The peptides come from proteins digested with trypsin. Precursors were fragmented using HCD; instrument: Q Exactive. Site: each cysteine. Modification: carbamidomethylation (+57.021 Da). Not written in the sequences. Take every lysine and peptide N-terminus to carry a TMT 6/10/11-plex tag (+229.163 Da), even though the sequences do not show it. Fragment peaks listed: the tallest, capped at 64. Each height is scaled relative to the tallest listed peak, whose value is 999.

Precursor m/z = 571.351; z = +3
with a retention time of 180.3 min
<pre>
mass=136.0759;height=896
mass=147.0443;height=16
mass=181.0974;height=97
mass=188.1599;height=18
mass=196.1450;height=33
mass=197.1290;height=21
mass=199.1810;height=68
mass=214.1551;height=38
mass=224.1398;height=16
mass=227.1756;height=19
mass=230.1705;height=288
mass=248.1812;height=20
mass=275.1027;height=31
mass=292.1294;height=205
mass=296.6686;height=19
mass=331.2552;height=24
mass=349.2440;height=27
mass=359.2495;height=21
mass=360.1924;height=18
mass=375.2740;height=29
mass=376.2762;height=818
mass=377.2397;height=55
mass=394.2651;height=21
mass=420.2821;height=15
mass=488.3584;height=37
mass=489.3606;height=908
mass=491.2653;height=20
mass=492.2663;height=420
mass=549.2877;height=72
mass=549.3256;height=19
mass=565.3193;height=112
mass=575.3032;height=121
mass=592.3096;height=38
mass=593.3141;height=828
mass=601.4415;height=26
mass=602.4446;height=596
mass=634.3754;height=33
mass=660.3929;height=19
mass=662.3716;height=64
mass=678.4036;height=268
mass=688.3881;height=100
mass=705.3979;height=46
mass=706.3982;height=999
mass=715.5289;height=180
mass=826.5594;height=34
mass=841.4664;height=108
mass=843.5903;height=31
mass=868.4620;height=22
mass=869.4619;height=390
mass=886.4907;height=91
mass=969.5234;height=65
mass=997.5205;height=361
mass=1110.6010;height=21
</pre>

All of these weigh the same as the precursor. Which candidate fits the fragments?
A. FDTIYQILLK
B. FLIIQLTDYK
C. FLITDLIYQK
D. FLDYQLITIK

Answer: A
b and y ions with a match: 12 for A, 2 for B, 2 for C and 3 for D.

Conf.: near certain, 99%
Peaks accounted for:
m/z 376.2762: y1
m/z 489.3606: y2
m/z 602.4446: y3
m/z 715.5289: y4
m/z 843.5903: y5
m/z 377.2397: b1
m/z 492.2663: b2
m/z 593.3141: b3
m/z 706.3982: b4
m/z 869.4619: b5
m/z 997.5205: b6
m/z 1110.6010: b7
m/z 359.2495: y1-NH3
m/z 826.5594: y5-NH3
m/z 575.3032: b3-H2O
m/z 688.3881: b4-H2O
m/z 349.2440: a1
m/z 565.3193: a3
m/z 678.4036: a4
m/z 841.4664: a5
m/z 969.5234: a6
m/z 199.1810: internal IL-CO
m/z 227.1756: internal IL
m/z 292.1294: internal YQ
m/z 136.0759: imm. Y
m/z 230.1705: whole tag